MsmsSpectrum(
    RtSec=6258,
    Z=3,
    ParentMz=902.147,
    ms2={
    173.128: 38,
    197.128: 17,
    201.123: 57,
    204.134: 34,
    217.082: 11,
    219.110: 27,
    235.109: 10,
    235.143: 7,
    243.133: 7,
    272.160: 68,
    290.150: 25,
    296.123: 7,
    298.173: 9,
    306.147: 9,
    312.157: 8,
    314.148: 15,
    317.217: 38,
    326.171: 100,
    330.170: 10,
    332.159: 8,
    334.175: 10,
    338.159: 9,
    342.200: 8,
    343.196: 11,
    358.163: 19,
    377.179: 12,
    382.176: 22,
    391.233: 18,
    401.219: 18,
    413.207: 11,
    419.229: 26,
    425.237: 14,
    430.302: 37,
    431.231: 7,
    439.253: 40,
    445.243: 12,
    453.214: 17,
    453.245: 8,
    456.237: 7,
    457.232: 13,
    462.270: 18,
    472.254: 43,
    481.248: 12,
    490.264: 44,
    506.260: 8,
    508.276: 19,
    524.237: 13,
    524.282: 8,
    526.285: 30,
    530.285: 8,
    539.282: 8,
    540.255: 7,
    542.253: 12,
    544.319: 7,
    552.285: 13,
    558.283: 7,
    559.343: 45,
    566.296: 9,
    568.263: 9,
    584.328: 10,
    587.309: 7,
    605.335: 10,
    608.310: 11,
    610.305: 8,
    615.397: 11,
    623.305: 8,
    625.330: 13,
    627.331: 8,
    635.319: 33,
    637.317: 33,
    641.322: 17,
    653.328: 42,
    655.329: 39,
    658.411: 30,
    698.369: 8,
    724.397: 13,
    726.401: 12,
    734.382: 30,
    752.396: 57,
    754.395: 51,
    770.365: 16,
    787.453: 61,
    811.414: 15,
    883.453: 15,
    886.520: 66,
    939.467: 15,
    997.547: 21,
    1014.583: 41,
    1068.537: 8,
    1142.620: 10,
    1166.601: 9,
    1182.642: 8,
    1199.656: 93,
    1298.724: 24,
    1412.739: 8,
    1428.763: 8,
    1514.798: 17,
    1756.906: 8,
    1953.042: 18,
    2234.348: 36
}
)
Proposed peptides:
1) SLAFAYVPVELSEVGQQVEVELLGK: almost certain, 99%
Formula: C124H198N28O39
Theoretical neutral mass: 2703.4371 Da
Share of listed intensity explained: 69%
Cleavages seen: 17 of 24
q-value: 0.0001
Protein: Dimethylglycine dehydrogenase, mitochondrial (Dmgdh, Q63342)
Precursor neutral mass: 2703.419 Da
Stretches of unproven order: S1-L2, P8-L11, S12-E13, G15-Q16, G24-K25
Marked peaks:
a2 173.13
internal-VP 197.13
b2 201.12
y2 204.13
internal-SE 217.08
internal-AF 219.11
internal-AY 235.11
internal-EL 243.13
b3 272.16
internal-AFA 290.15
y3 317.22
internal-PVE 326.17
internal-AYV 334.18
internal-VEL 342.20
internal-FAY 382.18
a4 391.23
b4-H2O 401.22
b4 419.23
internal-VPVE 425.24
y4 430.30
internal-AYVP 431.23
internal-PVEL 439.25
internal-AFAY 453.21
internal-VEVE 457.23
a5 462.27
b5-H2O 472.25
b5 490.26
internal-PVELS 526.29
y5 559.34
a6 625.33
b6-H2O 635.32
b6 653.33
internal-PVELSE 655.33
y6 658.41
a7 724.40
b7-H2O 734.38
b7 752.40
y7 787.45
y8 886.52
y9-NH3 997.55
y9 1014.58
y11-NH3 1182.64
y11 1199.66
y12 1298.72
y14 1514.80
y18 1953.04

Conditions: The sample comes from Rattus norvegicus. The sample: strain: Sprague-Dawley; material: liver tissue. Digestion of the proteins employed trypsin. Spectra from impact II.